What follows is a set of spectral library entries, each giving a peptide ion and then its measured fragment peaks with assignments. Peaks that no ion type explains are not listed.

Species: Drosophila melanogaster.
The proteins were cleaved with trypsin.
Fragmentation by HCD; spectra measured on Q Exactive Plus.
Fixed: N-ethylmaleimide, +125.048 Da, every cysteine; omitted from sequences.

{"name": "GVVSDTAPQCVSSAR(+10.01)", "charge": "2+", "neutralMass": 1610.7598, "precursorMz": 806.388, "mzs": [129.103, 157.097, 185.128, 187.108, 256.166, 284.125, 286.104, 302.135, 304.114, 343.198, 375.152, 430.229, 440.215, 458.225, 491.737, 529.298, 541.263, 559.273, 612.299, 630.310, 719.337, 757.355, 885.414, 982.466, 1053.503, 1154.552, 1269.577, 1338.604, 1356.611, 1455.682], "intensities": [11, 12, 4, 5, 11, 3, 3, 3, 5, 6, 3, 7, 2, 3, 9, 2, 2, 4, 7, 7, 2, 4, 4, 100, 19, 16, 11, 3, 22, 3], "annotation": ["a2+", "b2+", "y1+", "VS internal", "b3+", "VSD-H2O internal", "SDT-H2O internal", "VSD internal", "SDT internal", "b4+", "SDTA internal", "y4+", "b5-H2O+", "b5+", "y8++", "y5+", "b6-H2O+", "b6+", "b7-H2O+", "b7+", "y13-H2O++", "y6+", "y7+", "y8+", "y9+", "y10+", "b12+", "b13-H2O+", "b13+", "y13+"]}
Confidence in the match: high

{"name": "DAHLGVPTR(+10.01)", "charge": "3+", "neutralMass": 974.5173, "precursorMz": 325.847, "mzs": [70.066, 72.082, 74.061, 86.097, 88.040, 110.072, 159.077, 185.128, 192.118, 286.175, 306.120, 324.130, 365.221, 383.228, 437.215, 494.236, 593.304], "intensities": [63, 97, 4, 100, 8, 17, 11, 25, 71, 24, 4, 15, 7, 79, 5, 41, 5], "annotation": ["imm(P)", "imm(V)", "imm(T)", "imm(L/I)", "a1+", "imm(H)", "a2+", "y1+", "y3++", "y2+", "b3-H2O+", "b3+", "y3-H2O+", "y3+", "b4+", "b5+", "b6+"]}
Confidence in the match: high

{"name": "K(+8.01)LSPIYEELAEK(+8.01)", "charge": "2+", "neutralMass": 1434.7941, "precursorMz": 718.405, "mzs": [102.055, 136.076, 137.117, 155.127, 183.149, 185.092, 185.128, 201.123, 211.144, 232.190, 250.201, 266.159, 284.170, 319.226, 337.233, 355.207, 468.291, 547.370, 550.292, 593.808, 597.334, 708.363, 709.398, 726.375, 745.378, 889.440, 968.519, 1002.523, 1081.600, 1099.577, 1152.641, 1168.599, 1186.609, 1281.682, 1299.694], "intensities": [4, 3, 100, 16, 3, 3, 4, 4, 3, 7, 21, 6, 8, 3, 23, 7, 8, 3, 7, 12, 4, 4, 24, 6, 3, 13, 5, 4, 4, 46, 6, 4, 53, 8, 19], "annotation": ["imm(E)", "imm(Y)", "y1-H2O+", "y1+", "PI-CO internal", "SP internal", "LA internal", "LS internal", "PI internal", "b2-H2O+", "b2+", "y2-H2O+", "y2+", "b3-H2O+", "b3+", "y3+", "y4+", "b5+", "y9++", "y10++", "y5+", "y6-H2O+", "p-H2O++", "y6+", "PIYEEL internal", "y7+", "b8+", "y8+", "b9+", "y9+", "b10+", "y10-H2O+", "y10+", "b11+", "y11+"]}
Confidence in the match: high

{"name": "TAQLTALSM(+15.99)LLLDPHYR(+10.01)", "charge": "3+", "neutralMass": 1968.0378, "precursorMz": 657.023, "mzs": [136.076, 145.097, 173.092, 173.129, 185.128, 187.144, 197.129, 199.181, 200.103, 201.123, 214.155, 215.139, 227.176, 235.075, 242.150, 268.166, 286.176, 291.655, 301.151, 326.172, 348.158, 348.191, 397.209, 405.711, 414.235, 461.243, 568.310, 582.303, 592.313, 603.831, 635.829, 692.372, 697.330, 727.889, 746.414, 778.414, 802.955, 810.414, 834.955, 890.478, 898.985, 915.461, 923.498, 1036.582, 1270.652], "intensities": [10, 30, 25, 4, 9, 4, 7, 6, 5, 4, 7, 5, 4, 5, 6, 5, 4, 14, 26, 5, 8, 7, 7, 5, 8, 5, 4, 100, 5, 4, 15, 10, 30, 9, 8, 20, 4, 40, 12, 4, 4, 4, 23, 15, 9], "annotation": ["imm(Y)", "a2+", "b2+", "LS-CO internal", "y1+", "LT-CO internal", "LT-H2O internal", "LL-CO internal", "AQ internal", "LS internal", "QL-CO internal", "LT internal", "LL internal", "SM(+15.99) internal", "QL internal", "LTA-H2O internal", "LTA internal", "y4++", "b3+", "LDP internal", "LSM(+15.99) internal", "y2+", "b4-NH3+", "y6++", "b4+", "LSM(+15.99)L internal", "b6-H2O+", "y4+", "y9++", "y10-CH4SO++", "y10++", "y11++", "y5+", "y12++", "y13-CH4SO++", "y13++", "y14-CH4SO++", "y6+", "y14++", "y15-NH3++", "y15++", "b9-H2O+", "y7+", "y8+", "y10+"]}
Confidence in the match: high